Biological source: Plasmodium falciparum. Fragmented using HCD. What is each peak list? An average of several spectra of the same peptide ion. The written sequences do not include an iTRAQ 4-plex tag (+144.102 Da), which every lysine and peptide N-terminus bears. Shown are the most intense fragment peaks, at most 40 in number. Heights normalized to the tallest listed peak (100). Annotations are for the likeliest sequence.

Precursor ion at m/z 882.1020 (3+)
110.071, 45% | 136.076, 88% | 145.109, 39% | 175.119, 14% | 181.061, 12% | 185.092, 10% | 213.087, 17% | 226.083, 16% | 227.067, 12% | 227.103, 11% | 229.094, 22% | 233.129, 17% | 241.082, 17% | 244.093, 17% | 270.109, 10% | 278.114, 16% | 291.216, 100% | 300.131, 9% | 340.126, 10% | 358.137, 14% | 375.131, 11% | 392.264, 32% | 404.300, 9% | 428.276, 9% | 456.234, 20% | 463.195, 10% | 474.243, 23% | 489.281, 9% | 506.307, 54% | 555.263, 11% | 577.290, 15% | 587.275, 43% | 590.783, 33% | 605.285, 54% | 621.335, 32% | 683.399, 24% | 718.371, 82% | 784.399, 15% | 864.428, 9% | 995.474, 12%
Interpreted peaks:
y1 291.216
imm. Y 136.076
b5 718.371
b4 605.285
y3 506.307
b4-H2O 587.275
intact tag 145.109
y2 392.264
y4 621.335
b3 474.243
internal NN 229.094
b3-H2O 456.234
internal QD 244.093
internal YN 278.114
y5 784.399
a4 577.290
internal QDN 358.137
b7 995.474
internal YNNA 463.195
internal NNA 300.131
y3-NH3 489.281
Possible identities:
- QNSMIYNNAIQDNIPYDNTK - 90%
Molecular formula: C108[13C]6H178N30[15N]2O38S
Explained intensity: 70%
Bond coverage: 9 of 19
Stretches of unproven order: Q1-S3, Y6-N7, N8-P15